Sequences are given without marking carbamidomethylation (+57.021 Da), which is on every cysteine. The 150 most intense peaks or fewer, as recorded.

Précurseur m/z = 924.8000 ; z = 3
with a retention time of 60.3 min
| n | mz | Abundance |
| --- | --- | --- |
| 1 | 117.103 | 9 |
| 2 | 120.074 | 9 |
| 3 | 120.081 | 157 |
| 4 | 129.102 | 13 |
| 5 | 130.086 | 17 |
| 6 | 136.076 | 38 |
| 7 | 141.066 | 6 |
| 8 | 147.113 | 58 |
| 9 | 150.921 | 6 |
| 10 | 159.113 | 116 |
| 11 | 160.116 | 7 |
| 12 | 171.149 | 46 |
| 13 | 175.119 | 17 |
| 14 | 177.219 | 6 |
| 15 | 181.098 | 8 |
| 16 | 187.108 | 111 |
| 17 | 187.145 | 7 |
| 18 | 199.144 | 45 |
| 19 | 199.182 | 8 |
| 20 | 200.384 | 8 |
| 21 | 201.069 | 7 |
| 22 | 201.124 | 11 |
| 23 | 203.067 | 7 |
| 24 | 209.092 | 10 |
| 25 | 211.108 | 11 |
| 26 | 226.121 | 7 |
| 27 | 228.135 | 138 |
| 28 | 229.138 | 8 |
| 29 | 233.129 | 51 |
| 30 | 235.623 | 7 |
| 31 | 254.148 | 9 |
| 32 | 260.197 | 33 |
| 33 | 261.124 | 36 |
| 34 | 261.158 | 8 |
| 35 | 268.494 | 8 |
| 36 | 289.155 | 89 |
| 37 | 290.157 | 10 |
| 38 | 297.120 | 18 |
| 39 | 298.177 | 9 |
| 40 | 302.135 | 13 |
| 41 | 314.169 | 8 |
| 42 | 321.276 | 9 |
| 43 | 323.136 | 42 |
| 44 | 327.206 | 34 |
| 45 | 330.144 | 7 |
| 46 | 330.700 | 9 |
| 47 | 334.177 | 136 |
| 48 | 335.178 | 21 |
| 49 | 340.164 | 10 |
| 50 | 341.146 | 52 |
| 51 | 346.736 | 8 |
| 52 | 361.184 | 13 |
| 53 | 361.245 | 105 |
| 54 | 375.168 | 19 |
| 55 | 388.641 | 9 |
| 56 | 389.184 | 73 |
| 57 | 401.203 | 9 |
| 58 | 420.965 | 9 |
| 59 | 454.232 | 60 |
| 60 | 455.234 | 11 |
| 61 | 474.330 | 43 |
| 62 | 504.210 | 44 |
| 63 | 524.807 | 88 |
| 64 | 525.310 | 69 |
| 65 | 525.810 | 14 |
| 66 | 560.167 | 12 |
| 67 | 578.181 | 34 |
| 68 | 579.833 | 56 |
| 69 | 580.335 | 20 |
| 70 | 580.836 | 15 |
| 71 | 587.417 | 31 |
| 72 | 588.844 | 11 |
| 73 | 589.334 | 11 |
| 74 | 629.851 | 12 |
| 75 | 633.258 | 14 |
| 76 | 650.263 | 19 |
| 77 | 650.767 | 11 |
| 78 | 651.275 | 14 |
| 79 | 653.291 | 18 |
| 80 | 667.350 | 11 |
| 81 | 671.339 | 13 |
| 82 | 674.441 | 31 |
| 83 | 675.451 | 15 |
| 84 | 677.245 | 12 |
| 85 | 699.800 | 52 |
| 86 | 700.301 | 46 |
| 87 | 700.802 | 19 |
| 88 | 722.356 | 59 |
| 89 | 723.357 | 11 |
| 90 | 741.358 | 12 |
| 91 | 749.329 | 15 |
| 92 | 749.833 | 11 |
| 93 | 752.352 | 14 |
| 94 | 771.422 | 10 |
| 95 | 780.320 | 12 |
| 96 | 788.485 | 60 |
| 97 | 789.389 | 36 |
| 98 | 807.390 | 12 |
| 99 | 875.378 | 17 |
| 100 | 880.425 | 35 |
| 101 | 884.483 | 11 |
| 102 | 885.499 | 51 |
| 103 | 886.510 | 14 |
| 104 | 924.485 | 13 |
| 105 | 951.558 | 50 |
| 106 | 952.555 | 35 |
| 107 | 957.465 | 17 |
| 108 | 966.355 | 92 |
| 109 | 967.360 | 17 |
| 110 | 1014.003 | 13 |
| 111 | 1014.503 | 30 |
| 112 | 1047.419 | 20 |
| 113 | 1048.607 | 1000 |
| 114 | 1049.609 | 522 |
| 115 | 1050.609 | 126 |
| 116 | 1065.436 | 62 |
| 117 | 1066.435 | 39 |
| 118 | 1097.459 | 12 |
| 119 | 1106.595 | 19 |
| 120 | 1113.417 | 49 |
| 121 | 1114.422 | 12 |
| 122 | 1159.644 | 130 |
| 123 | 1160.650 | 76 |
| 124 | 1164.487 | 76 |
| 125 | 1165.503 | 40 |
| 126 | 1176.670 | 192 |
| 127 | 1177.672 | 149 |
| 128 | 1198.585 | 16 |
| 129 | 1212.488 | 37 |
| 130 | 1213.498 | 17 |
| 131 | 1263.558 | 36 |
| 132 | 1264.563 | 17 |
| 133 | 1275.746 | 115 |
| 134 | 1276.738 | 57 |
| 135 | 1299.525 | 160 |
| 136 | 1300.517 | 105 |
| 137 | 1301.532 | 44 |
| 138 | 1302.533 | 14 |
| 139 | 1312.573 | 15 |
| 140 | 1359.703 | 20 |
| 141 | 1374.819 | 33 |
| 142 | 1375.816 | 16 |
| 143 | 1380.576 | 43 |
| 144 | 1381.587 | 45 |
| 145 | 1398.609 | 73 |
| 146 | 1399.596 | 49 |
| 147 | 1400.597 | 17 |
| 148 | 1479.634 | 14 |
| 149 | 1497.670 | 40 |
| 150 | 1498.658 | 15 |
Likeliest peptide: SVFPYQDEMSDVVVQPYNSLLTLK - 0.99
Molecular formula: C126H194N28O40S
Explained intensity: 73%
Protein: Tubulin gamma-2 chain (TUBG2, Q9NRH3)
Observed mass: 2771.378 Da
Stretches of unproven order: S1-V2, P4-Q6, D7-M9, S10-D11
Annotation:
120.08 F immonium
129.10 y1-H2O
130.09 y1-NH3
136.08 Y immonium
147.11 y1
159.11 a2
160.12 a2 isotope
171.15 int(VV-CO)
187.11 b2
199.14 int(VV)
201.12 int(SL)
203.07 int(SD)
226.12 int(QP)
228.14 int(VQ)
229.14 int(VQ) isotope
233.13 int(PY-CO)
260.20 y2
261.12 int(PY)
302.14 int(SDV)
327.21 int(VVQ)
334.18 b3
335.18 b3 isotope
361.25 y3
375.17 int(PYN)
389.18 int(PYQ)
401.20 int(SDVV)
474.33 y4
504.21 int(PYQD)
524.81 y9++
525.31 y9++ isotope
525.81 y9++ 2nd isotope
579.83 y10-H2O++
580.34 y10-H2O++ isotope
580.84 y10-H2O++ 2nd isotope
587.42 y5
588.84 y10++
629.85 y11-NH3++
674.44 y6
675.45 y6 isotope
722.36 b6
723.36 b6 isotope
788.49 y7
951.56 y8
952.56 y8 isotope
1048.61 y9
1049.61 y9 isotope
1050.61 y9 2nd isotope
1097.46 b9
1159.64 y10-NH3
1160.65 y10-NH3 isotope
1176.67 y10
1177.67 y10 isotope
1275.75 y11
1299.53 b11
1300.52 b11 isotope
1301.53 b11 2nd isotope
1302.53 b11 3rd isotope
1374.82 y12
1375.82 y12 isotope
1380.58 b12-H2O
1381.59 b12-NH3
1398.61 b12
1479.63 b13-H2O
1497.67 b13

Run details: Material from Homo sapiens was analysed. Fragmentation was carried out by HCD.